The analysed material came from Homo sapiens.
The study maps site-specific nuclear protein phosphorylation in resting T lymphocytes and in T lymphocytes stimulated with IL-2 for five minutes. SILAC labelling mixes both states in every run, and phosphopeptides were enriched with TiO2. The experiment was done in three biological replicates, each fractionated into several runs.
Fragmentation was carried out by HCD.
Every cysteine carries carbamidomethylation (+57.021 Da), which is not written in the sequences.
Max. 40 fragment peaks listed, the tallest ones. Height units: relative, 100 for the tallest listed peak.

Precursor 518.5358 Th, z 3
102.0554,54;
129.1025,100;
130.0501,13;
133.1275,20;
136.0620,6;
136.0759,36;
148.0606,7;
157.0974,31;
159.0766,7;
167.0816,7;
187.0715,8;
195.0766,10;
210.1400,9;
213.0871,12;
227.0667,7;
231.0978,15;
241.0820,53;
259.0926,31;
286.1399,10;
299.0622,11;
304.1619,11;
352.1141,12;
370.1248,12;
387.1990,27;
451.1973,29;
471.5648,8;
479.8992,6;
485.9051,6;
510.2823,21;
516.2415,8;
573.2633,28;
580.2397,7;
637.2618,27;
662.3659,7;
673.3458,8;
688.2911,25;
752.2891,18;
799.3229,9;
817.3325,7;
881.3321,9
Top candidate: GVEEEEEDGEM(+15.99)RE, probability 99%
Molecular formula: C59H92N16O31S
Calculated mass: 1552.5835 Da
Mass error: +1.3 ppm
Intensity explained: 56%
Bond coverage: 9 of 12
Protein match: Small nuclear ribonucleoprotein F (SNRPF, P62306)
Precursor neutral mass: 1552.586 Da
Order taken from the database: G1-V2
Ions assigned:
102.06 Imm-E
129.10 a(2)
130.05 y(1)-H2O
148.06 y(1)
157.10 b(2)
286.14 b(3)
304.16 y(2)
387.20 y(3)-CH4SO
451.20 y(3)
516.24 y(4)-CH4SO
573.26 y(5)-CH4SO
580.24 y(4)
637.26 y(5)
688.29 y(6)-CH4SO
752.29 y(6)
817.33 y(7)-CH4SO
881.33 y(7)